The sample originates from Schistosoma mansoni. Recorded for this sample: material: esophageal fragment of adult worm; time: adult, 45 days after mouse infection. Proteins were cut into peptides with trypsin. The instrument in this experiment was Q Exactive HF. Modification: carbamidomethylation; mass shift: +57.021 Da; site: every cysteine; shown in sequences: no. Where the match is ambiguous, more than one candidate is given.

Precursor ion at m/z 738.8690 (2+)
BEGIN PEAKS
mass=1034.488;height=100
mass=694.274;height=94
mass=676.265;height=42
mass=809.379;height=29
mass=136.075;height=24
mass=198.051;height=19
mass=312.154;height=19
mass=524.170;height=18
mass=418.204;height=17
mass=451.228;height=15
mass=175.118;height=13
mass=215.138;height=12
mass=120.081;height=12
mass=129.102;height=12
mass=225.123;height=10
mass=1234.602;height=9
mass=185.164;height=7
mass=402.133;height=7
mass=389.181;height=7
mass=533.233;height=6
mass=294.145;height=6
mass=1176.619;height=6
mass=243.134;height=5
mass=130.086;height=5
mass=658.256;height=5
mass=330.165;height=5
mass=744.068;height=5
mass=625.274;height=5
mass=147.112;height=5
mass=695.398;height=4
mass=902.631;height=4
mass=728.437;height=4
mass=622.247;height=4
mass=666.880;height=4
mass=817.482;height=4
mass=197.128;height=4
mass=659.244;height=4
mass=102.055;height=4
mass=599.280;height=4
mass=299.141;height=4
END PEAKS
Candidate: ELSLPQYIDQDR, 0.99
PTMs: none; Precursor mass error: -1.5 ppm; Bond coverage: 7 of 11; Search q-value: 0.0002; Organism: Schistosoma mansoni; Stretches of unproven order: E1-L2, P5-Q6, Y7-I8, Q10-D11
Assigned peaks: 175.12 y(1)+, 418.20 y(3)+, 533.23 y(4)+, 809.38 y(6)+, 1034.49 y(8)+, 1234.60 y(10)+, 243.13 b(2)+, 330.17 b(3)+, 225.12 b(2)-H2O+, 312.15 b(3)-H2O+, 102.06 a(1)+, 215.14 a(2)+, 389.18 internal PQY, 136.08 Y immonium